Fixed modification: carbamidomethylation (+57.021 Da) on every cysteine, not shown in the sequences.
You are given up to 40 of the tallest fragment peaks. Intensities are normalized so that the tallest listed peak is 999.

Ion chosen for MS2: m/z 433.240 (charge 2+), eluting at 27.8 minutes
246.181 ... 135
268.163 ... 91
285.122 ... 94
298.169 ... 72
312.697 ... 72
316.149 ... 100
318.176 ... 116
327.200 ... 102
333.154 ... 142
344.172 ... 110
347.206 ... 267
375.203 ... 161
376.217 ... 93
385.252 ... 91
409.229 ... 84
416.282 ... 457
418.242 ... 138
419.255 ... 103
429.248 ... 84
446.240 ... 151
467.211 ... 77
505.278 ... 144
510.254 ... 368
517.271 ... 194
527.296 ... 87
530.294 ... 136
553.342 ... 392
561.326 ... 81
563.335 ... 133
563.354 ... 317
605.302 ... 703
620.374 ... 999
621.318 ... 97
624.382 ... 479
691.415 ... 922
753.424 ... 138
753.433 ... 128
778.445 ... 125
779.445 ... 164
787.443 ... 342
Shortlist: {"SSAGFGLVK": "99%"}
Chemical formula: C39H64N10O12; Monoisotopic mass: 864.4705 Da; Intensity explained: 39%; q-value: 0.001; Protein: Deoxyhypusine synthase-like protein (CC_0359, Q9AB72); Position in protein: 221-229; Peptide ends: one end was not made by the enzyme
Peak labels: {"y6": 620.374, "y7": 691.415, "y4": 416.282, "y5": 563.354, "GFGL internal": 375.203, "AGFG internal": 333.154, "y2": 246.181, "y8": 778.445, "b4-H2O": 285.122}

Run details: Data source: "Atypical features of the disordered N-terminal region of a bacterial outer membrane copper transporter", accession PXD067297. Sample source (organism): Caulobacter vibrioides NA1000. Conditions of this sample: strain: NA1000; medium: PYE. The protease used was trypsin. Instrument: timsTOF Pro.